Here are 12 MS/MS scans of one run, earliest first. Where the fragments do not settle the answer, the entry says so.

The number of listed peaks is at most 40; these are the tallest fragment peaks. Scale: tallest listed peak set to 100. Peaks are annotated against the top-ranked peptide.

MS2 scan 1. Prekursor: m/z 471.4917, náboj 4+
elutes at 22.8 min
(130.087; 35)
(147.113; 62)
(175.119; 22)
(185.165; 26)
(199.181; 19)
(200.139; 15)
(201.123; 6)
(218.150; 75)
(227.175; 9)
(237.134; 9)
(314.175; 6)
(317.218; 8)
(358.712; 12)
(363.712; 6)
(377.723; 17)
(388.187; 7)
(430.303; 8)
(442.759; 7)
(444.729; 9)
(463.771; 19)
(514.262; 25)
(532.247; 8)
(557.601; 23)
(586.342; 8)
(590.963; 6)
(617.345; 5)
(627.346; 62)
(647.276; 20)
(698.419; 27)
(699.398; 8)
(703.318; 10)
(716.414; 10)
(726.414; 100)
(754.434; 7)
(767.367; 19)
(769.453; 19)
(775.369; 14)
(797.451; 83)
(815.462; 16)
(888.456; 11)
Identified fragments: 175.119 y1 +R | 532.247 y4 +NNE | 647.276 y5 +D | 775.369 y6 +K | 388.187 y6^2 | 888.456 y7 +L | 444.729 y7^2 | 703.318 y12^2 | 767.367 y13^2 +K | 557.601 y14^3 +H | 185.165 a2
Sequence: IVHKGDECILKDNNER
How sure: 99%
Molecular formula: C78H131N25O27S
Share of listed intensity explained: 20%
Cleavages seen: 8 of 15
Apparently also in the isolation window: RVEELVAK [z=2] - 147.113 y1 | 218.150 y2 | 317.218 y3 | 430.303 y4 | 514.262 b4 | 627.346 b5 | 726.414 b6 | 797.451 b7

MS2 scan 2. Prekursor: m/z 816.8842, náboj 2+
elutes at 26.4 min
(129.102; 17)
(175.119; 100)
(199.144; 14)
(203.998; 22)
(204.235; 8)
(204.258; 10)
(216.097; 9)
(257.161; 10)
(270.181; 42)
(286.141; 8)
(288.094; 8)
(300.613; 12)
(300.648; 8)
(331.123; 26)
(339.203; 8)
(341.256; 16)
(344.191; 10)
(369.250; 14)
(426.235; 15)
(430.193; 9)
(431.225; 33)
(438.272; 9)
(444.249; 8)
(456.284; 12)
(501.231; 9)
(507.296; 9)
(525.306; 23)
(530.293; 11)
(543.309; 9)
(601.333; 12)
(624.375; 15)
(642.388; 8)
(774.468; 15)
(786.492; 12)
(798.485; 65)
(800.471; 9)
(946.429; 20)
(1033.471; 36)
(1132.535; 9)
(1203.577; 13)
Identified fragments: 946.429 y8 | 1033.471 y9 +S | 1132.535 y10 +V | 1203.577 y11 +A | 216.097 b2 +SQ | 331.123 b3 +D | 430.193 b4 +V | 501.231 b5 +A | 129.102 y1-H2O
Sequence: SQDVAVSPQQQQCSK
How sure: 90%
Molecular formula: C65H109N21O26S
Share of listed intensity explained: 21%
Cleavages seen: 6 of 14

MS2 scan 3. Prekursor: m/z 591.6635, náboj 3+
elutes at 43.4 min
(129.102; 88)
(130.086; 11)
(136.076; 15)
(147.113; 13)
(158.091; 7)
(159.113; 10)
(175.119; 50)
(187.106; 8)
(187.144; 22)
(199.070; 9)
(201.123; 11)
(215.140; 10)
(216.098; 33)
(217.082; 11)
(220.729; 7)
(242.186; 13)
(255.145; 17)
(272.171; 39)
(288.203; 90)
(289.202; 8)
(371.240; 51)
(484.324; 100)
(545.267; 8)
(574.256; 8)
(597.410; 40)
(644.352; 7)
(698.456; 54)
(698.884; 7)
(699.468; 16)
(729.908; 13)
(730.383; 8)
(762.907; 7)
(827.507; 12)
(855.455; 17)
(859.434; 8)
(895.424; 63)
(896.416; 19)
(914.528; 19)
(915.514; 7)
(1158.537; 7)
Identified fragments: 175.119 y1 +R | 272.171 y2 +P | 371.240 y3 +V | 484.324 y4 +I | 597.410 y5 +L | 698.456 y6 +T | 827.507 y7 +E | 914.528 y8 +S | 242.186 b2 +LK | 158.091 y1-NH3 | 255.145 y2-NH3 | 159.113 internal-SV-CO | 187.106 internal-SV | 187.144 internal-TL-CO | 199.070 internal-ES-H2O | 215.140 internal-TL | 216.098 internal-SQ | 217.082 internal-ES
Sequence: LKSVESSQSETLIVPR
How sure: 98%
Molecular formula: C76H133N21O27
Share of listed intensity explained: 53%
Cleavages seen: 9 of 15

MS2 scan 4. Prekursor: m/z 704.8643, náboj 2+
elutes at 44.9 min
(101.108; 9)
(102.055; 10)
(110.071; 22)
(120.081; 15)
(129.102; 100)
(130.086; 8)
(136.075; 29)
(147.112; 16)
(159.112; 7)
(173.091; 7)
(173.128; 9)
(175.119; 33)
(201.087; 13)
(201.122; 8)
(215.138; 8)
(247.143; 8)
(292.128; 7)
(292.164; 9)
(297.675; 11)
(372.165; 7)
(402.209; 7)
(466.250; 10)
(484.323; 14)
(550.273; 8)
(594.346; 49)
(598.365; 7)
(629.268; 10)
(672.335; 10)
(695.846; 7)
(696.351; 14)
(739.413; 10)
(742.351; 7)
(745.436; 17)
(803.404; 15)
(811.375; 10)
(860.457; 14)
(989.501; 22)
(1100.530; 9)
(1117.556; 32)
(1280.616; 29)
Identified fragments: 175.119 y1 +R | 484.323 y4 +PLV | 598.365 y5 +N | 745.436 y6 +F | 860.457 y7 +D | 989.501 y8 +E | 1117.556 y9 +Q | 1280.616 y10 +Y | 292.164 b2 +KY | 1100.530 y9-NH3 | 550.273 y9-H2O^2 | 402.209 b3-H2O | 101.108 a1 | 696.351 precursor-NH3^2 | 292.128 internal-YQ | 102.055 imm. E | 120.081 imm. F | 136.075 imm. Y
Sequence: KYQEDFNPLVR
How sure: 99%
Molecular formula: C64H97N17O19
Share of listed intensity explained: 45%
Cleavages seen: 8 of 10

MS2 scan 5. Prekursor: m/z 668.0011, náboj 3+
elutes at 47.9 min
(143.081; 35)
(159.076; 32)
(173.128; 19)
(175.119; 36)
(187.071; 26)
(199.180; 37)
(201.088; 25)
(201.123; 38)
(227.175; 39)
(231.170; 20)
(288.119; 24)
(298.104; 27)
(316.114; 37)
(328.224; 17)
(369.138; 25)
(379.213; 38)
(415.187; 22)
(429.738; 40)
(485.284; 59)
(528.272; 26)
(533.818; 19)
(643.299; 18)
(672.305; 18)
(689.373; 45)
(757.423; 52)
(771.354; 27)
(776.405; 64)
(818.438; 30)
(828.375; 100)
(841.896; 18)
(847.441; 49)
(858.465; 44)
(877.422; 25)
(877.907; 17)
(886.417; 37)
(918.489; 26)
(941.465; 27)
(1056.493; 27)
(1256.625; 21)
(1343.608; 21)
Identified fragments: 231.170 y2 +VL | 187.071 b2 +EG | 316.114 b3 +E | 886.417 b18^2 | 298.104 b3-H2O | 369.138 b4-H2O | 841.896 b17-H2O^2 | 877.422 b18-H2O^2 | 877.907 b18-NH3^2 | 159.076 a2 | 288.119 a3
Sequence: EGEAEGAETTKRPAVCAAVL
How sure: 60%
Apparently also in the isolation window: AATGEEVSAEDLGGADLHCR [z=3] - 143.081 b2 | 175.119 y1 | 415.187 y3 | 528.272 y4 | 643.299 y5 | 771.354 y7 | 828.375 y8 | 941.465 y9 | 1056.493 y10 | 1343.608 y13

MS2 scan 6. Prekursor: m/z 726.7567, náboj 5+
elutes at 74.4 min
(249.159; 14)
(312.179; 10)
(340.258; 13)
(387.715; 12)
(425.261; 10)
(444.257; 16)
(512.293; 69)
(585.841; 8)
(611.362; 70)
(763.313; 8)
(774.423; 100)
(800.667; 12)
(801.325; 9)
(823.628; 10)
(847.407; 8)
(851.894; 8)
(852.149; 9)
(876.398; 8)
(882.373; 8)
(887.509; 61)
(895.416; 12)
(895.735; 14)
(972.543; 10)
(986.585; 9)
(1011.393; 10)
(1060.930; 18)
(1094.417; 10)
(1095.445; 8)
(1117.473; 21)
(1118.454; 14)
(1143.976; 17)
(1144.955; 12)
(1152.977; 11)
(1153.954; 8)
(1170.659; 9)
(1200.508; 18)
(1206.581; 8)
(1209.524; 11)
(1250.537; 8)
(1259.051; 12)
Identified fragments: 312.179 y2 +HR | 425.261 y3 +L | 512.293 y4 +S | 611.362 y5 +V | 774.423 y6 +Y | 387.715 y6^2 | 887.509 y7 +L | 444.257 y7^2 | 986.585 y8 +V | 1170.659 y10 +PS | 340.258 b3 +ILI
Sequence: ILIVDWDVHHGNGTQHMFEDDPSVLYVSLHR
How sure: 90%
Molecular formula: C163H241N45O48S
Share of listed intensity explained: 54%
Cleavages seen: 9 of 30

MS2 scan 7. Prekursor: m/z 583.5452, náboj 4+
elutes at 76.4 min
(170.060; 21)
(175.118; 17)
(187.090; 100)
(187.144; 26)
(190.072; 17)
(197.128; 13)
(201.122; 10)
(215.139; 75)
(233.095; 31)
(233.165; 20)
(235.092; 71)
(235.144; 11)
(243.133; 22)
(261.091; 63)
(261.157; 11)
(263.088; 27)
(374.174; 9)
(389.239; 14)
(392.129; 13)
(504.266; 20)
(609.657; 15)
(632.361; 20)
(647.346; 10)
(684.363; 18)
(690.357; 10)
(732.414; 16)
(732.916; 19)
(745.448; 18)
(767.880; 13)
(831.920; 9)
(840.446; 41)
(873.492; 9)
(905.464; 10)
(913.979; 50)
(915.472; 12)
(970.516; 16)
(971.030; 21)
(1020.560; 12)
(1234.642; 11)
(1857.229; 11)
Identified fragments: 389.239 y3 +LEK | 504.266 y4 +D | 632.361 y5 +K | 745.448 y6 +L | 873.492 y7 +Q | 1020.560 y8 +F | 732.414 y12^2 | 840.446 y14^2 +SE | 913.979 y15^2 +F | 609.657 y15^3 | 970.516 y16^2 +I | 647.346 y16^3 | 690.357 y17^3 +E | 263.088 b2 +MM | 392.129 b3 +E | 831.920 y14-NH3^2 | 905.464 b15-H2O^2 | 235.092 a2 | 215.139 internal-EI-CO | 233.095 internal-ME-CO | 233.165 internal-IF-CO | 243.133 internal-EI | 261.091 internal-ME | 261.157 internal-IF | 374.174 internal-MEI | 732.916 y12^2 isotope
Sequence: MMEIFSETKDVFQLKDLEK
How sure: 99%
Molecular formula: C104H167N23O33S2
Share of listed intensity explained: 68%
Cleavages seen: 11 of 18

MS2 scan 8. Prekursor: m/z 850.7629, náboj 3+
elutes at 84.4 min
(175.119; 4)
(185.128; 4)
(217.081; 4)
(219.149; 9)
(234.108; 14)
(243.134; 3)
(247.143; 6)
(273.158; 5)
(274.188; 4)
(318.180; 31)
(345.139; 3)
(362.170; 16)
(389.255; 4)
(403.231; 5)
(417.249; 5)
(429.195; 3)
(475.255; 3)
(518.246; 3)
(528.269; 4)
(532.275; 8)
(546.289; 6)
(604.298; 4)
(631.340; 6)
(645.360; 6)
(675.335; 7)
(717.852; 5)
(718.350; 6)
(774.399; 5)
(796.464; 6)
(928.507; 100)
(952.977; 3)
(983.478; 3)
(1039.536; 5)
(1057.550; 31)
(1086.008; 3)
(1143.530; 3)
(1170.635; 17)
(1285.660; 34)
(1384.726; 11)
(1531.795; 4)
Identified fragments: 234.108 y2 +SQ | 185.128 b2 +AI | 645.360 b6 | 774.399 b7 +E | 952.977 b18^2 | 217.081 y2-NH3 | 345.139 y3-H2O
Sequence: AILEFAEKEGMVSSGQNLLAVESQ
How sure: 60%
Apparently also in the isolation window: AVFVDLEPTVIDEVR [z=2] - 175.119 y1 | 274.188 y2 | 318.180 b3 | 403.231 y3 | 417.249 b4 | 532.275 b5 | 631.340 y5 | 928.507 y8 | 1057.550 y9 | 1170.635 y10 | 1285.660 y11 | 1384.726 y12 | 1531.795 y13

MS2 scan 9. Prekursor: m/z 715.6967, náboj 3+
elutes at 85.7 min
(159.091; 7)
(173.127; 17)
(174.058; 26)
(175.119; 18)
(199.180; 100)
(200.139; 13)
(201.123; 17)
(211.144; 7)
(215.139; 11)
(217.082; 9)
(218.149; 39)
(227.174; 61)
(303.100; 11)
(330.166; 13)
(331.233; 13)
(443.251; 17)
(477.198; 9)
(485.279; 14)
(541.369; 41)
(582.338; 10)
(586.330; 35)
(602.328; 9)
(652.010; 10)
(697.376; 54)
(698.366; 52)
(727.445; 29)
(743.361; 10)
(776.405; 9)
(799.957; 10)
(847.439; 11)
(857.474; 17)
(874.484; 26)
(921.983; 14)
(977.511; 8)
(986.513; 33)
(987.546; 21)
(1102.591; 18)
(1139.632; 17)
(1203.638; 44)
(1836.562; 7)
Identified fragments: 799.957 y13^2 | 857.474 y14^2 +D | 921.983 y15^2 +E | 986.513 y16^2 +E | 174.058 b1 +(+42.01)-M | 303.100 b2 +E | 977.511 y16-H2O^2
Sequence: (+42.01)-MEEDQELERKAIEELLK
How sure: 90%
Molecular formula: C91H153N23O34S
Share of listed intensity explained: 13%
Cleavages seen: 4 of 16

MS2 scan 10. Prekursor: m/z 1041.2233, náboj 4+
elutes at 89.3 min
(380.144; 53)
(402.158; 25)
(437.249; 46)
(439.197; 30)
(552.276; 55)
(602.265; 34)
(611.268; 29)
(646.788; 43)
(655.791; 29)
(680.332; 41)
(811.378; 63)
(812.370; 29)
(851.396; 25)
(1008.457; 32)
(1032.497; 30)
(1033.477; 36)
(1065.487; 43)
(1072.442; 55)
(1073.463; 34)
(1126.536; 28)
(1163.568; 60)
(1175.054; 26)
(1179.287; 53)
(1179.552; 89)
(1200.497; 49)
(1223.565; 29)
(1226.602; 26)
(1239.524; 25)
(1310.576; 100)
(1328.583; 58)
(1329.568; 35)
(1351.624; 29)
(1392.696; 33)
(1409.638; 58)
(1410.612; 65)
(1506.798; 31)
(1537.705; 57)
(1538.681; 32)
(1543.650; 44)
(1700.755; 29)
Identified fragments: 437.249 y3 +YVR | 552.276 y4 +D | 680.332 y5 +Q | 811.378 y6 +M | 1072.442 y8 +NM(+15.99) | 1200.497 y9 +Q | 1328.583 y10 +Q | 1543.650 y12 +SQ | 1065.487 b9 | 1239.524 b11 +SS | 1310.576 b12 +A | 655.791 b12^2 | 1409.638 b13 +V | 1537.705 b14 +Q | 1700.755 b15 +Y | 1008.457 y8-CH4SO | 611.268 b11-H2O^2 | 646.788 b12-H2O^2 | 439.197 internal-QYF
Sequence: SVFSERTEESSAVQYFQFYGYLSQQQNM(+15.99)MQDYVR
How sure: 80%
Runners-up: SVFSERTEESSAVQYFQFYGYLSQQQNMM(+15.99)QDYVR (5%)
The site of the modification is ambiguous.

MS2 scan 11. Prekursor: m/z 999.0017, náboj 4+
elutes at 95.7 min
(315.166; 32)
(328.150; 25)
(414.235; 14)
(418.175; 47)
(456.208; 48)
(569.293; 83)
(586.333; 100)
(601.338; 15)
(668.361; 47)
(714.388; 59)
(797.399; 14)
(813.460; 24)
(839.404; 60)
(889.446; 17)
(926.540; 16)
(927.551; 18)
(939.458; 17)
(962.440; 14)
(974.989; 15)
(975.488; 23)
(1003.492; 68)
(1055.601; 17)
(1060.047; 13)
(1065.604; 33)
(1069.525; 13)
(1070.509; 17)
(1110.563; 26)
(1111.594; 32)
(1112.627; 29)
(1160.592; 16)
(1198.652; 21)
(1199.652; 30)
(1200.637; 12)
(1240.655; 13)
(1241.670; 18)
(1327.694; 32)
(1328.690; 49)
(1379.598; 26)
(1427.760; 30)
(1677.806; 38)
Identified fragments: 1677.806 y15 | 839.404 y15^2 | 939.458 y17^2 +TV | 974.989 y18^2 +A | 1003.492 y19^2 +G | 1060.047 y20^2 +I | 1110.563 y21^2 +T | 315.166 b3 +SVQ | 414.235 b4 +V | 1328.690 y25-H2O^2 | 975.488 y18^2 isotope
Sequence: SVQVTESDLGSESELLVTIGATVPTGFEQTAADEVREK
How sure: 60%

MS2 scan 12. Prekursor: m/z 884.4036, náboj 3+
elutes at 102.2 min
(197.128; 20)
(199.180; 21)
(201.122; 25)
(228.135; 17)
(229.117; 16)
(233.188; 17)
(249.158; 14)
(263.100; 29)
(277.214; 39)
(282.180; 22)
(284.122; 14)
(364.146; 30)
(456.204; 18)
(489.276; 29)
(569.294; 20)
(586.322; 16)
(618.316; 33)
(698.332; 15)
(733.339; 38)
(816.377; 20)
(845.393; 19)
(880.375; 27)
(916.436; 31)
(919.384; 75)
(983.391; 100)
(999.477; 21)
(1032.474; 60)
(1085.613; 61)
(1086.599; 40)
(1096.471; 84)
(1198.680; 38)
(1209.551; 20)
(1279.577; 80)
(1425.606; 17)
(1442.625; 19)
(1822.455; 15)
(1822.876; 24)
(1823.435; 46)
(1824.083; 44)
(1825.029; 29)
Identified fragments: 489.276 y4 | 618.316 y5 +E | 733.339 y6 +D | 880.375 y7 +M(+15.99) | 983.391 y8 +C | 1096.471 y9 +L | 1209.551 y10 +I | 698.332 b6 | 845.393 b7 +F | 916.436 b8 +A | 1279.577 b11 +TFD | 1442.625 b12 +Y | 816.377 y7-CH4SO | 919.384 y8-CH4SO | 1032.474 y9-CH4SO | 999.477 b9-H2O | 1425.606 b12-NH3 | 197.128 a2 | 263.100 internal-DF | 364.146 internal-TFD
Sequence: (-17.03)-QITKEDFATFDYILCM(+15.99)DESNLR
How sure: 99%
Molecular formula: C116H175N27O40S2
Share of listed intensity explained: 59%
Cleavages seen: 11 of 21

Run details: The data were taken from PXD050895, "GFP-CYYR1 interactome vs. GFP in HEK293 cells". The sample under study is from Homo sapiens. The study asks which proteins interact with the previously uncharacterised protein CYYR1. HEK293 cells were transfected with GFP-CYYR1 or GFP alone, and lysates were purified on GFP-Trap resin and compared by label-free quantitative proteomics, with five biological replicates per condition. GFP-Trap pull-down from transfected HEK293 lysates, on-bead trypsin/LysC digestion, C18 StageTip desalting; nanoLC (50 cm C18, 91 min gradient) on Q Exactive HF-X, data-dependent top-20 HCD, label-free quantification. Conditions of this sample: strain: HEK293; material: cell lysate; extract: GFP-Trap affinity pull-down. Proteolysis: trypsin. The measurements used Q Exactive HF-X as the mass spectrometer and HCD for fragmentation.